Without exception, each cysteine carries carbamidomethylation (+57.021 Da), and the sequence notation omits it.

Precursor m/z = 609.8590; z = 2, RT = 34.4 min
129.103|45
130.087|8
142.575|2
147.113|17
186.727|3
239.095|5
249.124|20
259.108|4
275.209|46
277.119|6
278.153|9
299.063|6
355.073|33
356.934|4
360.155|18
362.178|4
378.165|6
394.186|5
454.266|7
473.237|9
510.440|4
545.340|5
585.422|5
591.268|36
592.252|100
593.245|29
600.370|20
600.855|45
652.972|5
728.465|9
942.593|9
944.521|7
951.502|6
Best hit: EFTIKPLDKK (prob. 99%)
Modified residues: none
Monoisotopic mass: 1217.7020 Da
Precursor mass error: +1.2 ppm
Intensity explained: 52%
Backbone bonds with an ion: 7 of 9
Protein match: Merlin (NF2, P35240)
Location: 270-279
Neutral mass: 1217.703 Da
Fragment ions:
* 147.113 = y1+ +K
* 275.209 = y2+ +K
* 600.370 = y5+ +PLD
* 728.465 = y6+ +K
* 942.593 = y8+ +TI
* 545.340 = y9++ +F
* 277.119 = b2+ +EF
* 378.165 = b3+ +T
* 944.521 = b8+
* 129.103 = y1-H2O+
* 130.087 = y1-NH3+
* 259.108 = b2-H2O+
* 360.155 = b3-H2O+
* 473.237 = b4-H2O+
* 249.124 = a2+
* 600.855 = p-H2O++
* 454.266 = int(KPLD)

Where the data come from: Sample organism: Homo sapiens. Peptides were generated by digestion with trypsin. Peptide fragmentation: HCD.